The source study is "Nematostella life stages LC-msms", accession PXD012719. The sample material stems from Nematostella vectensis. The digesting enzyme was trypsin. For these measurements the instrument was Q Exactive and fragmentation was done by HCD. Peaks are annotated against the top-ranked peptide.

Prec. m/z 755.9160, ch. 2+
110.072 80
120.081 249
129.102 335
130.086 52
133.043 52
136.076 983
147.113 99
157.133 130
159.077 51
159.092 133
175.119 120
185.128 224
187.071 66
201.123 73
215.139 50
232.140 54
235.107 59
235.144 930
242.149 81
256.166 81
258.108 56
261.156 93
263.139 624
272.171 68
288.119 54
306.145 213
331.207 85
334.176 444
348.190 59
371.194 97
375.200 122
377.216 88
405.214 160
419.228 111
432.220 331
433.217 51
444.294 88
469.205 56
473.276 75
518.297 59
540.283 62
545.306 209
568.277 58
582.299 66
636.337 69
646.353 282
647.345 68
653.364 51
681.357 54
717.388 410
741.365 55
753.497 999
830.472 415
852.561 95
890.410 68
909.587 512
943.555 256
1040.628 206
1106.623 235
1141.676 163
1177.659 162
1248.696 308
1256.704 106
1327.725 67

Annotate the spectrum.
* 147.113 = y1
* 261.156 = y2
* 375.200 = y3
* 432.220 = y4
* 545.306 = y5
* 646.353 = y6
* 717.388 = y7
* 830.472 = y8
* 943.555 = y9
* 1106.623 = y10
* 1177.659 = y11
* 1248.696 = y12
* 263.139 = b2
* 334.176 = b3
* 405.214 = b4
* 568.277 = b5
* 681.357 = b6
* 129.102 = y1-H2O
* 130.086 = y1-NH3
* 235.144 = a2
* 377.216 = a4
* 540.283 = a5
* 653.364 = a6
* 215.139 = TL internal
* 235.107 = AY internal
* 242.149 = VAA internal
* 306.145 = AAY internal
* 348.190 = AYL internal
* 419.228 = AAYL internal
* 136.076 = imm Y

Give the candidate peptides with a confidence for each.
YVAAYLLATLGNNK
Reliability: confident
Probably co-isolated: LAADTMGVPLVIVGR (2+), giving y1 175.119, b2 185.128, y2 232.140, b3 256.166, y3 331.207, b4 371.194, y4 444.294, y7 753.497, y9 909.587, y10 1040.628, y11 1141.676, y12 1256.704